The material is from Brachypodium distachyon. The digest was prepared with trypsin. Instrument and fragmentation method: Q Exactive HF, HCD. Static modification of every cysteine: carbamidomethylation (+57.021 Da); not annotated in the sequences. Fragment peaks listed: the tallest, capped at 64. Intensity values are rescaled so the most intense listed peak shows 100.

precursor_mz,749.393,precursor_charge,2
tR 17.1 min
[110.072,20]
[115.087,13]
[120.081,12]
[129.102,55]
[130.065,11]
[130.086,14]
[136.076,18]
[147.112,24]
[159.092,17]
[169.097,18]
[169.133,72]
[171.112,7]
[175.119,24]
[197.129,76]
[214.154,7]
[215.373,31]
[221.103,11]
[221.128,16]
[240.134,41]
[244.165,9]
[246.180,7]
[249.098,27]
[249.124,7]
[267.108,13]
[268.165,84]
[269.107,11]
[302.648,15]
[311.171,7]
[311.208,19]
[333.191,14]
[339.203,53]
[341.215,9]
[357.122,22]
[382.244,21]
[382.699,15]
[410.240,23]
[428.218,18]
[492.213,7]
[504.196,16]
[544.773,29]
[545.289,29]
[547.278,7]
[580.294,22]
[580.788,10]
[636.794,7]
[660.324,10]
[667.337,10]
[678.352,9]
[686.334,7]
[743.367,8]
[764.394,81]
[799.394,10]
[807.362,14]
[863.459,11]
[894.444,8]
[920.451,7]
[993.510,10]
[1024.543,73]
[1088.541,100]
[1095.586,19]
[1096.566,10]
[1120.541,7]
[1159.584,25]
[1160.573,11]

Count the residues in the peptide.
15 residues in total.

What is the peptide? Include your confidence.
* AAPVAPALM[Oxidation]DAAVER (firm)

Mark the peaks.
115.087 a2, 175.119 y1, 240.134 b3, 268.165 int. APV, 311.208 a4, 339.203 b4, 382.244 a5, 410.240 b5, 544.773 y10 2+, 580.294 y11 2+, 660.324 y6, 678.352 y13 2+, 743.367 y7-CH4SO, 807.362 y7, 920.451 y8, 1024.543 y10-CH4SO, 1088.541 y10, 1095.586 y11-CH4SO, 1159.584 y11

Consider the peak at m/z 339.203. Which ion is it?
The m/z 339.203 peak is b4, meaning the first 4 residues (AAPV), charge 1+.

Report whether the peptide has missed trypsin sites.
There are none.